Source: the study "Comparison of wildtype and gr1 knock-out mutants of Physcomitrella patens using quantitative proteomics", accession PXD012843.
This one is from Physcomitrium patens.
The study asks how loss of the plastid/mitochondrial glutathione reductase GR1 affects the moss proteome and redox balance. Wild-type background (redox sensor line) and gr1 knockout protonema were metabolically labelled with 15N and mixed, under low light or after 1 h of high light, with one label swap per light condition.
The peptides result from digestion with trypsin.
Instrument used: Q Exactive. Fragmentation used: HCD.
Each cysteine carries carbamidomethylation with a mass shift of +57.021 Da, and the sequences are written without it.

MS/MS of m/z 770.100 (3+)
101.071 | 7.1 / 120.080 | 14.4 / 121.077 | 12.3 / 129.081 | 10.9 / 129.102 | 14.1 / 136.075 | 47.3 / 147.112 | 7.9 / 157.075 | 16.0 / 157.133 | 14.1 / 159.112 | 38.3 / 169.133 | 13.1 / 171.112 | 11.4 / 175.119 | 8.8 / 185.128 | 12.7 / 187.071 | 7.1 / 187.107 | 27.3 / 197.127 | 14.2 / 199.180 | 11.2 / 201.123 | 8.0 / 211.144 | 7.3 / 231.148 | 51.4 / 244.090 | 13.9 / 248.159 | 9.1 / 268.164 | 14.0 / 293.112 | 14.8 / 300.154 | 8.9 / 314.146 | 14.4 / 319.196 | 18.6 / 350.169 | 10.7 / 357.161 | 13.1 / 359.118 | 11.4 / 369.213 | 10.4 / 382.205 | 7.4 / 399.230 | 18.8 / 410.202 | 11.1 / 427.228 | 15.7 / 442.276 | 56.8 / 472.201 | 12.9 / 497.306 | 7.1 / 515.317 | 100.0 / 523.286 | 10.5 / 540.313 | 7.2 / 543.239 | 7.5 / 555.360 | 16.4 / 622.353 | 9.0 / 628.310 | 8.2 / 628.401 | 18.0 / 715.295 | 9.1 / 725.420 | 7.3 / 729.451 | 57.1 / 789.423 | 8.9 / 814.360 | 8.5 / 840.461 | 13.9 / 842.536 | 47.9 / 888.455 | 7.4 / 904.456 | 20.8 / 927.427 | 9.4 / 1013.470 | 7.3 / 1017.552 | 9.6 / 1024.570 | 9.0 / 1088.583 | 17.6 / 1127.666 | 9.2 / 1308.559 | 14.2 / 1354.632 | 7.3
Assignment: AANGIIVGDALDAGDIITIPVATK (90%)
Mods: none | Elemental formula: C102H174N26O34 | Calculated monoisotopic mass: 2307.2686 Da | Matched intensity: 40% | Backbone bonds with an ion: 11 of 23 | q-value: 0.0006 | From protein: LysM domain-containing protein (PHYPA_026757, A0A2K1IME1) | Taxon: Physcomitrium patens | Measured neutral mass: 2307.278 Da | Order not shown by the fragments: A1-G4, V7-A13, G14-I16, P20-V21
Peaks accounted for:
ion	m/z
y1-H2O	129.102
y1	147.112
y4-NH3 2+	201.123
int GDA	244.090
y2	248.159
int PVA	268.164
int DAL	300.154
b4	314.146
y3	319.196
int DAGD	359.118
int PVAT	369.213
b5-NH3	410.202
b5	427.228
y5-H2O	497.306
y5	515.317
b6-NH3	523.286
b6	540.313
b7-NH3	622.353
y6	628.401
y7	729.451
y8	842.536
y11	1127.666